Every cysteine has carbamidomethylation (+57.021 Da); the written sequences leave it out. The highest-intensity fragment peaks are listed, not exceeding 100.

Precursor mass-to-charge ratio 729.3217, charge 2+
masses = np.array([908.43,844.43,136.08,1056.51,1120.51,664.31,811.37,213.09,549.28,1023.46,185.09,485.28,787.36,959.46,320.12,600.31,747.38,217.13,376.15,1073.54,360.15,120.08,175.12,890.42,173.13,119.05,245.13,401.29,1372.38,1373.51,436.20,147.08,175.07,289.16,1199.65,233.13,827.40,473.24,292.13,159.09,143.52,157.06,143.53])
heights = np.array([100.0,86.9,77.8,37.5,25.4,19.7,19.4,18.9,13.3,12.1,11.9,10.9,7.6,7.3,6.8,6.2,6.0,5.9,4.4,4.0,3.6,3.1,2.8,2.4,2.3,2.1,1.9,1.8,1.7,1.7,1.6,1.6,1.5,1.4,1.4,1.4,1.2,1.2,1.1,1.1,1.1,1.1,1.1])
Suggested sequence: SSYPDPFDLM(ox)NR (secure)
Modifications: oxidation on M10
Molecular formula: C63H92N16O22S
Cleavages seen: 10 of 11
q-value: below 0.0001
Source protein: Major egg antigen (A0A5K4F2D7)
Location: 94-105
Order not fixed by the main ion series: none
Fragment matches: 120.08 (immonium F) | 136.08 (immonium Y) | 147.08 (a2) | 157.06 (b2-H2O) | 175.07 (b2) | 175.12 (y1) | 185.09 (internal PD-CO) | 213.09 (internal PD) | 217.13 (internal PF-CO) | 245.13 (internal PF) | 289.16 (y2) | 320.12 (b3-H2O) | 360.15 (internal DPF) | 376.15 (internal YPD) | 436.20 (y3) | 473.24 (internal PFDL) | 485.28 (y4-CH4SO) | 549.28 (y4) | 600.31 (y5-CH4SO) | 664.31 (y5) | 747.38 (y6-CH4SO) | 811.37 (y6) | 844.43 (y7-CH4SO) | 890.42 (y7-H2O) | 908.43 (y7) | 959.46 (y8-CH4SO) | 1023.46 (y8) | 1056.51 (y9-CH4SO) | 1120.51 (y9)

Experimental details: Biological source: Schistosoma mansoni. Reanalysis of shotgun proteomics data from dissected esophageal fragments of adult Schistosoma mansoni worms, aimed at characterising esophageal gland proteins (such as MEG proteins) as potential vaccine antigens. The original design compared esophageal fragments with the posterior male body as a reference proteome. The sample: material: esophageal fragment of adult worm; time: adult, 45 days after mouse infection. Proteolysis was carried out with trypsin. Instrument for these spectra: Q Exactive HF.